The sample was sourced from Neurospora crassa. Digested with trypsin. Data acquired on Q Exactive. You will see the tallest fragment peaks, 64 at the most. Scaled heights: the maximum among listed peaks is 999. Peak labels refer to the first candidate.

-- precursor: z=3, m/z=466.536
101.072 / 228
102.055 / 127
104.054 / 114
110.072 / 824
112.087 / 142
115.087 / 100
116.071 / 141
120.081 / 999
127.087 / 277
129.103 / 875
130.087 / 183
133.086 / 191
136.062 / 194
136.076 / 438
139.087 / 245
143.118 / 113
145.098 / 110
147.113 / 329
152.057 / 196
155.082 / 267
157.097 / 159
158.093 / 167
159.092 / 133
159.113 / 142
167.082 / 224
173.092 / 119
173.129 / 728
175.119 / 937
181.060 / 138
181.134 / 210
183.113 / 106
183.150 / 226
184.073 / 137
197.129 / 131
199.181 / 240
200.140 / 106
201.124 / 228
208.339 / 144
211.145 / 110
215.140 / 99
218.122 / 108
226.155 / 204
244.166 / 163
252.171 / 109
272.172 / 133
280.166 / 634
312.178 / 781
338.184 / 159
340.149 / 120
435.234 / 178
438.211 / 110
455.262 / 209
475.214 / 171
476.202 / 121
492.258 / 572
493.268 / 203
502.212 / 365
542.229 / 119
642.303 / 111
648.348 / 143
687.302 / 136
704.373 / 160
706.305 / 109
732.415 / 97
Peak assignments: {"y1": 175.119, "y2": 312.178, "y4": 542.229, "y5++": 340.149, "y1-NH3": 158.093, "y9-NH3++": 502.212, "b2-H3PO4": 167.082, "b3-H3PO4": 280.166, "imm(Q)": 101.072, "imm(H)": 110.072, "imm(R-NH3)": 112.087}
Candidate: S(+79.97)PIQAAAHDDHR (confident, 99%)
Mods: phosphorylation on S1 | Molecular formula: C54H85N20O22P | Theoretical neutral mass: 1396.5885 Da | Matched intensity: 29% | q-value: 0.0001 | Protein match: U4/U6.U5 small nuclear ribonucleoprotein 27kDa protein domain-containing protein (NCU17009, V5IML7) | Protein positions: 148-159 | Taxon: Neurospora crassa | Order not fixed by the main ion series: S1-A7